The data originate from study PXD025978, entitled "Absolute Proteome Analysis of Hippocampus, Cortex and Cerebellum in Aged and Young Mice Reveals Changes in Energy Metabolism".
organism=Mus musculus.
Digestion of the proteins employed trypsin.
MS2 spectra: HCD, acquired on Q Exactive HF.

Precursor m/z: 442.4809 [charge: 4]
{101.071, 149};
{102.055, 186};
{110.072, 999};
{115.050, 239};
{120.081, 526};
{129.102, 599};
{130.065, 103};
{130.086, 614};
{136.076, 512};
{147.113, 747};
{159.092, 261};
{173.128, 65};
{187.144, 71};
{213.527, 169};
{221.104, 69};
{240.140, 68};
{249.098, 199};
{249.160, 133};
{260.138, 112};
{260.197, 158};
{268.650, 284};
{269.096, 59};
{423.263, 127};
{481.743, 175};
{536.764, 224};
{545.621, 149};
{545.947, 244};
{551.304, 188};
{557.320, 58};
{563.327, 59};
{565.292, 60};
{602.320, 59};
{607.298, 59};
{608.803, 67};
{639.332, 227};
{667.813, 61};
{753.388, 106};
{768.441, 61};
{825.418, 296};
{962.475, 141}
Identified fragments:
* 147.113 = y1
* 260.197 = y2
* 423.263 = y3
* 639.332 = y5
* 825.418 = y6
* 962.475 = y7
* 481.743 = y7++
* 602.320 = y9++
* 115.050 = b2
* 129.102 = y1-H2O
* 130.086 = y1-NH3
* 536.764 = y8-H2O++
* 565.292 = int LQHW
* 101.071 = imm(Q)
* 102.055 = imm(E)
* 110.072 = imm(H)
* 136.076 = imm(Y)
* 159.092 = imm(W)
ID: GGQHALLQHWSEYIK
P(correct): 0.99
Mass error: +2.5 ppm
Share of listed intensity explained: 66%
Protein match: Cullin-4A (Cul4a, Q3TCH7)
Residues: 331-345
Precursor neutral mass: 1765.894 Da
Order taken from the database: Q3-L6, L7-Q8, S11-E12